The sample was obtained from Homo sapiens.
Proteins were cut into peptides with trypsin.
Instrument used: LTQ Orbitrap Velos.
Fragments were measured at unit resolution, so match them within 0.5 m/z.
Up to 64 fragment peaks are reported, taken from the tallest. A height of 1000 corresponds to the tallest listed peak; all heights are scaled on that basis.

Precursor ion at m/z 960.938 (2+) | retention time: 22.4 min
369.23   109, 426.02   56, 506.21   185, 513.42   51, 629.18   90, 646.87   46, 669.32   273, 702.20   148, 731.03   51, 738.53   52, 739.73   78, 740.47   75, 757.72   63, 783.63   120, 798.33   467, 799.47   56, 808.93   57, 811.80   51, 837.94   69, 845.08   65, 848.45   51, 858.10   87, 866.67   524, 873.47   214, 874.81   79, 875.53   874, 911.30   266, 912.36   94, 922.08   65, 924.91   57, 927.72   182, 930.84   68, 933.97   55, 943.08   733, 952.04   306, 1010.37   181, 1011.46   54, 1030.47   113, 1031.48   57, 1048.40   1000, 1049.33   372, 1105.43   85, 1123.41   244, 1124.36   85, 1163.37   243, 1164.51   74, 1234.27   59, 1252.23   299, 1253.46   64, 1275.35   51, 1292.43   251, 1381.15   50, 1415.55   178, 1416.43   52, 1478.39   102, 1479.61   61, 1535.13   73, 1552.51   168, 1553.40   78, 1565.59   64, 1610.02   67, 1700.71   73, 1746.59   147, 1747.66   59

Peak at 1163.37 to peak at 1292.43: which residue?
Observed 129.06, residue mass 129.04, matched to glutamate (E).

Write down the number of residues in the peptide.
It contains 17 residues.

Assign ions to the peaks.
369.23 -> y(3); 506.21 -> y(4); 669.32 -> y(5); 798.33 -> y(6); 911.30 -> y(7); 1048.40 -> y(8); 1163.37 -> y(9); 1292.43 -> y(10); 646.87 -> y(10)^2+; 1478.39 -> y(12); 739.73 -> y(12)^2+; 1565.59 -> y(13); 783.63 -> y(13)^2+; 875.53 -> y(15)^2+; 629.18 -> b(7); 873.47 -> b(9); 1010.37 -> b(10); 1123.41 -> b(11); 1252.23 -> b(12); 1415.55 -> b(13); 1552.51 -> b(14); 1746.59 -> b(16); 1030.47 -> y(8)-18; 1275.35 -> y(10)-17; 426.02 -> b(5)-17; 1105.43 -> b(11)-18; 952.04 -> p-18^2+; 799.47 -> y(6) 13C; 912.36 -> y(7) 13C; 1011.46 -> b(10) 13C; 1049.33 -> y(8) 13C; 1124.36 -> b(11) 13C; 1164.51 -> y(9) 13C; 1416.43 -> b(13) 13C; 1553.40 -> b(14) 13C; 1747.66 -> b(16) 13C

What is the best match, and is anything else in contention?
#1 GNPSSSVEDHIEYHGHR | 99%

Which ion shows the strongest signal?
The ion y(8) gives the peak at m/z 1048.40; it corresponds to the last 8 residues (HIEYHGHR), charge 1+.